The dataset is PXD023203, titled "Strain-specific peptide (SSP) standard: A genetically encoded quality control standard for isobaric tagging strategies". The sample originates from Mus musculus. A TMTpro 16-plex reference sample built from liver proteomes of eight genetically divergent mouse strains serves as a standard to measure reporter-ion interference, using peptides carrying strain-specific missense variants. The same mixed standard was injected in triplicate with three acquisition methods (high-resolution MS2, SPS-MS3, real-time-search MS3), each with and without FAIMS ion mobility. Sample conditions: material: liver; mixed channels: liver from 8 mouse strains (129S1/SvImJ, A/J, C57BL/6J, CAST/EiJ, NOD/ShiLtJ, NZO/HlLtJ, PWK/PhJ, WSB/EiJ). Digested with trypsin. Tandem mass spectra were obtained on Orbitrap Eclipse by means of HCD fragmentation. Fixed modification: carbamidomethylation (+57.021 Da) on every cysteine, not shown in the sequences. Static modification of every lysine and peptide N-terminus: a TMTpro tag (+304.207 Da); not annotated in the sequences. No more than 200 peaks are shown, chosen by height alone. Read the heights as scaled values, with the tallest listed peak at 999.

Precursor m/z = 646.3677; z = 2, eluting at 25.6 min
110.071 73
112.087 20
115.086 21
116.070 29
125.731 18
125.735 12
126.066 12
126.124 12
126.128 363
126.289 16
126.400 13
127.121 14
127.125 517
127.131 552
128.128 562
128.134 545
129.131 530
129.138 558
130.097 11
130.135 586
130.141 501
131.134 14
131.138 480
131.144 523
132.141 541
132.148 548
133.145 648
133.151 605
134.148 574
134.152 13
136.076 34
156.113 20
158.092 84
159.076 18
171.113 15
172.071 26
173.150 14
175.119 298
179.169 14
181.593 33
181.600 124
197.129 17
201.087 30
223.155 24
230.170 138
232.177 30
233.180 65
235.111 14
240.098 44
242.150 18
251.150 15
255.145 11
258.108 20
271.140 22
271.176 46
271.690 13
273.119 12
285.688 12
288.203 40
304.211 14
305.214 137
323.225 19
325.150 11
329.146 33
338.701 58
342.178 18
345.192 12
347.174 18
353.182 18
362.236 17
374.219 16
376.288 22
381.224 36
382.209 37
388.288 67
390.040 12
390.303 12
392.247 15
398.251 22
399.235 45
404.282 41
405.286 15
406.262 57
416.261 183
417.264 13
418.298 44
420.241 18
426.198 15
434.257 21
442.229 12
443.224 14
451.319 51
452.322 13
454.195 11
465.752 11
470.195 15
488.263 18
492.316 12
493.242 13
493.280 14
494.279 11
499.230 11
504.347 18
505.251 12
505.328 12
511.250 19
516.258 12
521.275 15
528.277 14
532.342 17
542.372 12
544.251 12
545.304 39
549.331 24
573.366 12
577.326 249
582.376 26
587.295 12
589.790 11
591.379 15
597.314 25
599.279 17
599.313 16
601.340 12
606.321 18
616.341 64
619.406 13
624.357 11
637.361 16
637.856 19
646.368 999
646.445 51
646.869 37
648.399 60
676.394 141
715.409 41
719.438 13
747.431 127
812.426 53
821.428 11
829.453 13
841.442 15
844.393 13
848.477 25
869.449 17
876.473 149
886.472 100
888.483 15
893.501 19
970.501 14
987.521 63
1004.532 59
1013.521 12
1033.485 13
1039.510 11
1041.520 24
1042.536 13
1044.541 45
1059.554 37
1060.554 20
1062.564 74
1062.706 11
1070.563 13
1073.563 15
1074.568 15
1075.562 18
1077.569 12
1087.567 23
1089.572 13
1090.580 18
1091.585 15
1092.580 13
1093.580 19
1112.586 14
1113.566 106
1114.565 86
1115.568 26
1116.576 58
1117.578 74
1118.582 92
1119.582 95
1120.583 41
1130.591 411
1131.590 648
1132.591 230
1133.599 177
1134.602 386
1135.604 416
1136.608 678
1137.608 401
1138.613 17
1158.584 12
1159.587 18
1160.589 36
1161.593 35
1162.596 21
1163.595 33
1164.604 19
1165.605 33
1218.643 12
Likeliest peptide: TGNVAEQLR
Probability: 99%
Also possible: none found
Modified residues: only the fixed ones | Elemental formula: C48[13C]7H95N15[15N]2O18 | Precursor error: -0.6 ppm | Intensity explained: 64% | Backbone bonds with an ion: 8 of 8 | Taxon: Mus musculus | Observed mass: 1290.721 Da
Fragment matches:
precursor++	646.368
tag reporter	133.145
tag reporter	133.151
tag reporter	130.135
tag reporter	134.148
tag reporter	128.128
tag reporter	129.138
tag reporter	127.131
tag reporter	132.148
tag reporter	128.134
tag reporter	132.141
tag reporter	129.131
tag reporter	131.144
tag reporter	127.125
tag reporter	130.141
tag reporter	131.138
tag reporter	126.128
y1+	175.119
b3+	577.326
y3+	416.261
b6+	876.473
b4+	676.394
cleaved tag	305.214
b5+	747.431
y8+	886.472
y1-NH3+	158.092
y5+	616.341
a4+	648.399
b7+	1004.532
b1+	406.262
y7-NH3+	812.426
y2-NH3+	271.176
y3-NH3+	399.235
y6+	715.409
y2+	288.203
y4+	545.304
precursor++ 13C	646.869
internal AEQ	329.146
a6+	848.477
a3+	549.331
y3-H2O+	398.251
internal GNV	271.140
imm(R-NH3)	112.087
precursor-NH3++	637.856
internal GNVA	342.178
y8-NH3+	869.449
precursor-H2O++	637.361
y5-NH3+	599.313
y4-NH3+	528.277
tag reporter	127.121
tag reporter	131.134
y3+ 13C	417.264
y7+	829.453
tag reporter	134.152
a5+	719.438
internal AEQL	442.229
tag reporter	126.124